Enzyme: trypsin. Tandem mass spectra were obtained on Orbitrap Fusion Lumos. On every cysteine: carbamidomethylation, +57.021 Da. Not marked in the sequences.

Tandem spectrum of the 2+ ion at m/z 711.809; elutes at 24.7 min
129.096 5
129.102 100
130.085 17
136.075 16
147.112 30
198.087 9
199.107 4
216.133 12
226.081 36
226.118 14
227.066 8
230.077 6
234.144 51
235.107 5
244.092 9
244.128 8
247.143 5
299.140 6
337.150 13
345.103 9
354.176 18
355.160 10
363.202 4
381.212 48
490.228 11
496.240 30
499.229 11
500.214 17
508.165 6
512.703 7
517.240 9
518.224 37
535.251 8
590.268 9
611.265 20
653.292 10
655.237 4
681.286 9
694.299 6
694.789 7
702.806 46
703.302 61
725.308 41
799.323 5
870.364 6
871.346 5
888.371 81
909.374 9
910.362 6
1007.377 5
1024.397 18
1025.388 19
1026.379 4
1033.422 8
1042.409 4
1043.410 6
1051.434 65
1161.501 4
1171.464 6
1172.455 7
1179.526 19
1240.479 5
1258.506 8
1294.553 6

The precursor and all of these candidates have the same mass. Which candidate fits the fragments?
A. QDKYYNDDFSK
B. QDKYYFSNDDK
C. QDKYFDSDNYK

Choice A (QDKYYNDDFSK). Matches among the b and y ions: 14 for A, 10 for B and 9 for C.

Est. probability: 99%
Marked peaks: 129.102 (y1-H2O), 130.085 (y1-NH3), 136.075 (imm. Y), 147.112 (y1), 216.133 (y2-H2O), 226.081 (b2-H2O), 227.066 (b2-NH3), 230.077 (int. ND), 234.144 (y2), 235.107 (int. FS), 244.092 (b2), 244.128 (int. DK), 345.103 (int. NDD), 354.176 (b3-H2O), 355.160 (b3-NH3), 363.202 (y3-H2O), 381.212 (y3), 496.240 (y4), 508.165 (int. YNDD), 512.703 (b8-H2O^2+), 517.240 (b4-H2O), 518.224 (b4-NH3), 535.251 (b4), 590.268 (y9^2+), 611.265 (y5), 681.286 (b5-NH3), 702.806 (prec-H2O^2+), 703.302 (prec-NH3^2+), 725.308 (y6), 870.364 (y7-H2O), 871.346 (y7-NH3), 888.371 (y7), 909.374 (b7-H2O), 910.362 (b7-NH3), 1024.397 (b8-H2O), 1025.388 (b8-NH3), 1033.422 (y8-H2O), 1042.409 (b8), 1051.434 (y8), 1171.464 (b9-H2O), 1172.455 (b9-NH3), 1179.526 (y9), 1258.506 (b10-H2O), 1294.553 (y10)